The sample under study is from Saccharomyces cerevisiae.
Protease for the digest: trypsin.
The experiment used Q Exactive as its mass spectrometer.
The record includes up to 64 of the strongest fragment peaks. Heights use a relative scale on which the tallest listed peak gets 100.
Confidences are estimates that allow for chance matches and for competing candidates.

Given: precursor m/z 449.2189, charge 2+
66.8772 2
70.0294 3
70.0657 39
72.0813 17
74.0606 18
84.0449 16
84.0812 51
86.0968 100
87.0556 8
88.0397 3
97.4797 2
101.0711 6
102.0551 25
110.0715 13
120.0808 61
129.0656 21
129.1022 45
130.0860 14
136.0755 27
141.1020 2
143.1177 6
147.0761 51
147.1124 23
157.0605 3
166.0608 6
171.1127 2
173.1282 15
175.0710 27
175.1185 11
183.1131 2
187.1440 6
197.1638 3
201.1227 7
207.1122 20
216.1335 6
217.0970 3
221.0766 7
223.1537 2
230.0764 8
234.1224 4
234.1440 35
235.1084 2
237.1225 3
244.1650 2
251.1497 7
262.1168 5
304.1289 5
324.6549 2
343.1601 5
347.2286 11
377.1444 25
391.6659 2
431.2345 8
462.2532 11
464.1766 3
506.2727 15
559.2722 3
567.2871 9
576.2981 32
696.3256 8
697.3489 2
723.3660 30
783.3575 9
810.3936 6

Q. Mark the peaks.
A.
147.1124  y1
234.1440  y2
347.2286  y3
462.2532  y4
576.2981  y5
723.3660  y6
810.3936  y7
175.0710  b2
129.1022  y1-18
130.0860  y1-17
216.1335  y2-18
559.2722  y5-17
157.0605  b2-18
304.1289  b3-18
147.0761  a2
173.1282  internal IS-28
183.1131  internal IS-18
201.1227  internal IS
207.1122  internal SF-28
217.0970  internal SF-18
230.0764  internal ND
234.1224  internal FN-28
235.1084  internal SF
262.1168  internal FN
343.1601  internal NDI
377.1444  internal FND
464.1766  internal SFND
84.0812  imm K-17
86.0968  imm L/I
87.0556  imm N
88.0397  imm D
120.0808  imm F

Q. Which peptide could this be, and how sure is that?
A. {"SSFNDISK": "99%"}

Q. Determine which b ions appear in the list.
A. b2.

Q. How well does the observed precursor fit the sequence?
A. Referenced to the computed m/z of 449.2193, the error is -0.8 ppm.

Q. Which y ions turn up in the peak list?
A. y1, y2, y3, y4, y5, y6 and y7.